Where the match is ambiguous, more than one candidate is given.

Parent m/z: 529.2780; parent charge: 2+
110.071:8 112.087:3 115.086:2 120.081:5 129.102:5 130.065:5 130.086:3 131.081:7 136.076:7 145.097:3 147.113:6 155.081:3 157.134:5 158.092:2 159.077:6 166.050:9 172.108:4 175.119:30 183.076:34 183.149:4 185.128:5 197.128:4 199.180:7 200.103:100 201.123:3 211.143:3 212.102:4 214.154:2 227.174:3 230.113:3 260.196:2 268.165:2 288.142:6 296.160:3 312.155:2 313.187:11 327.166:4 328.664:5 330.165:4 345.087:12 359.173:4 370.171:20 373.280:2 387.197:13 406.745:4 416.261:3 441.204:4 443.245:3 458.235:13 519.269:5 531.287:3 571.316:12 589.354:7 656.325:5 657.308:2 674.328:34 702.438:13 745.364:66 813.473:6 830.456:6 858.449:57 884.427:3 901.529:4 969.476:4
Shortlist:
#1 AQIACLAPDR, confident
Mods: none
Calculated monoisotopic mass: 1056.5386 Da
Error: +2.7 ppm
Observed mass: 1056.541 Da
Order not shown by the fragments: A1-Q2, P8-D9
Ions assigned: 175.119 y1; 387.197 y3; 458.235 y4; 571.316 y5; 674.328 y6; 745.364 y7; 858.449 y8; 200.103 b2; 313.187 b3; 158.092 y1-NH3; 370.171 y3-NH3; 441.204 y4-NH3; 657.308 y6-NH3; 328.664 y6-H2O(2+); 969.476 y9-NH3; 183.076 b2-NH3; 296.160 b3-NH3; 172.108 a2; 157.134 internal IA-CO; 185.128 internal IA; 359.173 internal ACLA; 112.087 imm R-NH3

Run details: Cleavage enzyme: trypsin. Fragmentation was carried out by HCD, with Q Exactive as the instrument.